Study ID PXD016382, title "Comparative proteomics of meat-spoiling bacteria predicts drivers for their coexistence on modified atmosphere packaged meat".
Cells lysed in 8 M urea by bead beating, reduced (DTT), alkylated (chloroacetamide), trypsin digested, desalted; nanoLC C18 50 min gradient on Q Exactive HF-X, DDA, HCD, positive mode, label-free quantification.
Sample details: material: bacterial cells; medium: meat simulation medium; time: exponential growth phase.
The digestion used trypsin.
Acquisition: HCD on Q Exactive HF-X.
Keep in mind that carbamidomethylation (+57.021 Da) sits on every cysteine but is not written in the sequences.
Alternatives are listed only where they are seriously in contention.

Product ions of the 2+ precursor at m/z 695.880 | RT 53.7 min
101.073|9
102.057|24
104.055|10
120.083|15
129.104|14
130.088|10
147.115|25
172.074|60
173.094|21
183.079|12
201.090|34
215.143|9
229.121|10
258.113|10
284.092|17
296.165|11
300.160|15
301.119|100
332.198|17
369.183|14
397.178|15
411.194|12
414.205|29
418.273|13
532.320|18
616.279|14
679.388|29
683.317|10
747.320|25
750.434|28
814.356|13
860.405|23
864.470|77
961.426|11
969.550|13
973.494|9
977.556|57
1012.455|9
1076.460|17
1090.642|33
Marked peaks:
102.057	immonium E
120.083	immonium F
129.104	y1-H2O
130.088	y1-NH3
147.115	y1
172.074	b2
284.092	b3-NH3
300.160	GEL internal
301.119	b3
397.178	b4-NH3
414.205	b4
418.273	y4
532.320	y5
679.388	y6
864.470	y8
973.494	b9
977.556	y9
1090.642	y10
Peptide matches:
#1 NGELLNAFNTGLK | 0.99
Modified residues: none | Formula: C61H99N17O20 | Monoisotopic mass: 1389.7252 Da | Matched intensity: 63% | Cleavages seen: 8 of 12 | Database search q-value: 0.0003 | Source protein: Glutamine ABC transporter substrate-binding protein GlnH (BTBSAS_90038, A0A1D2L6T5) | Protein positions: 460-472 | Species: Brochothrix thermosphacta | Neutral mass: 1389.745 Da